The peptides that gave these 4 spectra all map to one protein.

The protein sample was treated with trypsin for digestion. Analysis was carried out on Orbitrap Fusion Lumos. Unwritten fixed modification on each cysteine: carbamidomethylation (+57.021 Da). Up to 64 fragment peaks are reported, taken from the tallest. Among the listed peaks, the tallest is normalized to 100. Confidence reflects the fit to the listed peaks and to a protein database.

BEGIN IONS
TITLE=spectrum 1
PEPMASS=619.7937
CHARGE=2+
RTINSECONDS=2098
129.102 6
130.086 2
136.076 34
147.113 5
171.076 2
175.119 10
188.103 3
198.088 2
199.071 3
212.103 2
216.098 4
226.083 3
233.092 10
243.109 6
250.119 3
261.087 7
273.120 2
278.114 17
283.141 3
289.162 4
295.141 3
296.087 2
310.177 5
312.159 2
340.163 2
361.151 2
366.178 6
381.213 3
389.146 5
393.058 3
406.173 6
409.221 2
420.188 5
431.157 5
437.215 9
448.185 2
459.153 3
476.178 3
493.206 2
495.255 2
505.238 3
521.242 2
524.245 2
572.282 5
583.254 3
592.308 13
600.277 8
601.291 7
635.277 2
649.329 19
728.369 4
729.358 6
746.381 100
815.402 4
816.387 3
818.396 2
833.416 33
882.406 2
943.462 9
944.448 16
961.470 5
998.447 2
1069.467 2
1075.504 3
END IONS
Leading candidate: YNQSPGPNAYK - 99%
Fragment matches:
147.11,y1
310.18,y2
381.21,y3
495.26,y4
592.31,y5
649.33,y6
746.38,y7
833.42,y8
961.47,y9
1075.50,y10
278.11,b2
406.17,b3
493.21,b4
129.10,y1-H2O
130.09,y1-NH3
729.36,y7-NH3
815.40,y8-H2O
816.39,y8-NH3
943.46,y9-H2O
944.45,y9-NH3
261.09,b2-NH3
389.15,b3-NH3
476.18,b4-NH3
250.12,a2
188.10,int QS-CO
198.09,int QS-H2O
212.10,int PN
216.10,int QS
243.11,int NQ
283.14,int PNA
340.16,int GPNA
366.18,int PGPN
437.22,int PGPNA
600.28,int PGPNAY
136.08,immonium Y

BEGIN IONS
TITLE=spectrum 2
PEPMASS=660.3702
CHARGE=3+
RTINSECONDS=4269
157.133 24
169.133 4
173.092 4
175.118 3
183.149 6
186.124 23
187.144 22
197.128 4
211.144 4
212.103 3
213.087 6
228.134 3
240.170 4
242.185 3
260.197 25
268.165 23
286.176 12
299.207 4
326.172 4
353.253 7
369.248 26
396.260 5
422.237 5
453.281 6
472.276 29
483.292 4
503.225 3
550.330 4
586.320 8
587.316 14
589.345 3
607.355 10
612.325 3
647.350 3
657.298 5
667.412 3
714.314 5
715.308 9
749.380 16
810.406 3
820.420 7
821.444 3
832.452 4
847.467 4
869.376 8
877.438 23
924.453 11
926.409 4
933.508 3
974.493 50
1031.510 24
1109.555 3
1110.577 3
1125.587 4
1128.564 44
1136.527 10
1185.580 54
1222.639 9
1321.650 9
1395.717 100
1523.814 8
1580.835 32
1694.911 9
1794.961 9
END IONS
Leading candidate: LATIGKPLGPGPGAYNPDLK - 99%
Fragment matches:
260.20,y2
472.28,y4
586.32,y5
749.38,y6
820.42,y7
877.44,y8
974.49,y9
1031.51,y10
1128.56,y11
1185.58,y12
1395.72,y14
1523.81,y15
1580.84,y16
847.47,y17^2
1794.96,y18
933.51,y19^2
286.18,b3
242.19,y2-H2O
268.17,b3-H2O
607.36,b14-NH3^2
157.13,a2
173.09,int AT
183.15,int PL-CO
186.12,int GK
211.14,int PL
212.10,int NP
213.09,int PD
299.21,int IGK
326.17,int PDL
396.26,int IGKP
422.24,int PLGPG
503.23,int PGAYN

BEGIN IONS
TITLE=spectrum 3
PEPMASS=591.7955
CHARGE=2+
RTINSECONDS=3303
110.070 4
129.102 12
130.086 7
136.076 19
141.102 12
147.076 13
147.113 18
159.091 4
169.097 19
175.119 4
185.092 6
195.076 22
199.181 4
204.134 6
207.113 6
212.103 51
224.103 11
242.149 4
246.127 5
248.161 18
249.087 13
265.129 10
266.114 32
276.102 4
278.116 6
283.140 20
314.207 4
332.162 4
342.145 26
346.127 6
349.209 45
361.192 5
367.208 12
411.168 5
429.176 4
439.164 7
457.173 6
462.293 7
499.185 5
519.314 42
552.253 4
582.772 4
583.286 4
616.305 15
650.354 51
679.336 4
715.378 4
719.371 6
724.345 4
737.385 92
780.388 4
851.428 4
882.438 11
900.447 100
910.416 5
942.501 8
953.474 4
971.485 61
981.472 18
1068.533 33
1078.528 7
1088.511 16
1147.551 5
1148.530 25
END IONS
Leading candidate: NPAYSMGITTK - 99%
Fragment matches:
147.11,y1
248.16,y2
349.21,y3
462.29,y4
519.31,y5
650.35,y6
737.39,y7
900.45,y8
971.49,y9
1068.53,y10
212.10,b2
283.14,b3
129.10,y1-H2O
130.09,y1-NH3
719.37,y7-H2O
882.44,y8-H2O
953.47,y9-H2O
195.08,b2-NH3
265.13,b3-H2O
266.11,b3-NH3
429.18,b4-NH3
583.29,prec-NH3^2
141.10,int PA-CO
169.10,int PA
276.10,int SMG
332.16,int PAY
439.16,int YSMG
136.08,immonium Y

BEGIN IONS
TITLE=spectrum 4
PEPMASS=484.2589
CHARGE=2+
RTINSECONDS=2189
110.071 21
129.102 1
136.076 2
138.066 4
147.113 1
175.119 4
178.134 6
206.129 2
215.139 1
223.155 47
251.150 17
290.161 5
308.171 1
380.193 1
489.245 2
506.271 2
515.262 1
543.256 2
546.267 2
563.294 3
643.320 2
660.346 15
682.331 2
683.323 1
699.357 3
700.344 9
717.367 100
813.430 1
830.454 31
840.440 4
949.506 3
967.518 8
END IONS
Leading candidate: HIGPGPAYR - 99%
Fragment matches:
175.12,y1
506.27,y4
563.29,y5
660.35,y6
717.37,y7
830.45,y8
251.15,b2
308.17,b3
489.25,y4-NH3
546.27,y5-NH3
643.32,y6-NH3
700.34,y7-NH3
813.43,y8-NH3
290.16,b3-H2O
223.16,a2
110.07,immonium H
136.08,immonium Y

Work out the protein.
Uncharacterized protein (g.15500, A0A1B6F098, Cuerna arida).

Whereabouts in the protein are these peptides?
YNQSPGPNAYK (8-18), NPAYSMGITTK (35-45), HIGPGPAYR (50-58), LATIGKPLGPGPGAYNPDLK (79-98).

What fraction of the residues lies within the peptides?
That is 51 of 115 residues, so 44%.